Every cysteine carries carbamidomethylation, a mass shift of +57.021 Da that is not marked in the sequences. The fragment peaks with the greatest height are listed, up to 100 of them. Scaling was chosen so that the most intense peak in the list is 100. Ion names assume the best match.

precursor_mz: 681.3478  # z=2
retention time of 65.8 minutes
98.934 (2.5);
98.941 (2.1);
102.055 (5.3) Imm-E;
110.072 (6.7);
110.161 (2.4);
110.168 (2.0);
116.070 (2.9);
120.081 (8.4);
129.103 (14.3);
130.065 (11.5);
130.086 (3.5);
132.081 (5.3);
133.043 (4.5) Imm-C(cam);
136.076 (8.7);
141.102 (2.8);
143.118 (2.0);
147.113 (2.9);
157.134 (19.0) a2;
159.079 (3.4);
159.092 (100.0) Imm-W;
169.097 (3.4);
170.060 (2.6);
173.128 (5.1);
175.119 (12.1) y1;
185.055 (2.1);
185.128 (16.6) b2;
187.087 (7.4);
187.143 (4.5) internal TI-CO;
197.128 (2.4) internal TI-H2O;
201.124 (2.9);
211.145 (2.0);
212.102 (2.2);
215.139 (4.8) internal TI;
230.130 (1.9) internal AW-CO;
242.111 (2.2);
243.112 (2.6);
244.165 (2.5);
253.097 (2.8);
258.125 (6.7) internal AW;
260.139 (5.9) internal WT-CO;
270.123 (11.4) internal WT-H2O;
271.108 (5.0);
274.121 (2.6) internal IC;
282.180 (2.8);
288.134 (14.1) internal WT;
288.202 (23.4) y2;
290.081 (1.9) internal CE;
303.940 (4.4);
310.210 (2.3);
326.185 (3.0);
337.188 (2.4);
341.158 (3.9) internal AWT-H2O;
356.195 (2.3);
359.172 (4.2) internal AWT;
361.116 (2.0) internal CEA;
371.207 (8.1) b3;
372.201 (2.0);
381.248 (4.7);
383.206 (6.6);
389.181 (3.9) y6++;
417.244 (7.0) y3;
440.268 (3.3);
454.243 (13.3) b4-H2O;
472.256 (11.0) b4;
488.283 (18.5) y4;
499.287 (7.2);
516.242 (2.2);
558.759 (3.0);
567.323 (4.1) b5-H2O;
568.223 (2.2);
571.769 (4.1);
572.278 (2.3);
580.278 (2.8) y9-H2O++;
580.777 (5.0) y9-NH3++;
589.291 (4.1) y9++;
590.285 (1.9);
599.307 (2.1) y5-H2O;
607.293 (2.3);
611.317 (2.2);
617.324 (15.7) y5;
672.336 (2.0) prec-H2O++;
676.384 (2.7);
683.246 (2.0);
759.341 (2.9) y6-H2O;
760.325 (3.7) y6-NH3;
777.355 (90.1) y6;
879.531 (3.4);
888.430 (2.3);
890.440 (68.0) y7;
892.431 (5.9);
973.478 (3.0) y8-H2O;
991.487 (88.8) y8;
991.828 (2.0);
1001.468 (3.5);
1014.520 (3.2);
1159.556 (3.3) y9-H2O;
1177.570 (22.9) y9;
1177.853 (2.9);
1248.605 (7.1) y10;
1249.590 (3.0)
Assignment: LAWTICEAELR
Confidence in the match: very strong
PTMs: only the fixed ones
Monoisotopic mass: 1360.6809 Da
Backbone bonds with an ion: 10 of 10
Observed mass: 1360.681 Da

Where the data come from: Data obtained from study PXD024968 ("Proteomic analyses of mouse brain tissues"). The sample comes from Mus musculus. Protease for the digest: trypsin. The spectra come from Q Exactive HF, and fragmentation was by HCD.